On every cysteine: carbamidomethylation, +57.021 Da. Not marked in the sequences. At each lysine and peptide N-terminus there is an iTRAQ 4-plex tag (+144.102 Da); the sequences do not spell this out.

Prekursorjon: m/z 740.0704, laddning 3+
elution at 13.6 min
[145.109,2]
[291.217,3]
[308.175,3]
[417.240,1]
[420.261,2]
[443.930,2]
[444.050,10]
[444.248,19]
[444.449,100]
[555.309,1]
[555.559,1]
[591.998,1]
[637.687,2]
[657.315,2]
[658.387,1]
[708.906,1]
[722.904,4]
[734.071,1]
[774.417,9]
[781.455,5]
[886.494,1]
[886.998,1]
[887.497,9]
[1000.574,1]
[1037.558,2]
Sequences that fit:
1. YHPDKNKEPGAEEK: 0.99
Molecular formula: C87[13C]12H156N24[15N]4O29
Theoretical neutral mass: 2217.1877 Da
Mass error: +0.8 ppm
Explained intensity: 25%
Bonds covered: 7 of 13
Source protein: DnaJ homolog subfamily B member 1 (DNAJB1, P25685)
Position in protein: 31-44
Order taken from the database: P3-D4, K5-K7, P9-E12
Annotated peaks:
cleaved tag 145.11
y1 291.22
b1 308.18
a2 417.24
y2 420.26
y12^3 592.00
y13^3 637.69
b4 657.32
b7^2 658.39
b8^2 722.90
precursor-18^3 734.07
y6 774.42
y10^2 781.46
y12^2 887.50
int PDKNKE 1000.57

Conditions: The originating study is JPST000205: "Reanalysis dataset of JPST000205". Species sampled: Homo sapiens. Conditions of this sample: strain: HCT116; material: cells; health: colorectal cancer; itraq mix: metastatic clone (116, 117) vs non-metastatic parent clone (114, 115). The proteins underwent trypsin digestion. The data come from LTQ Orbitrap Velos.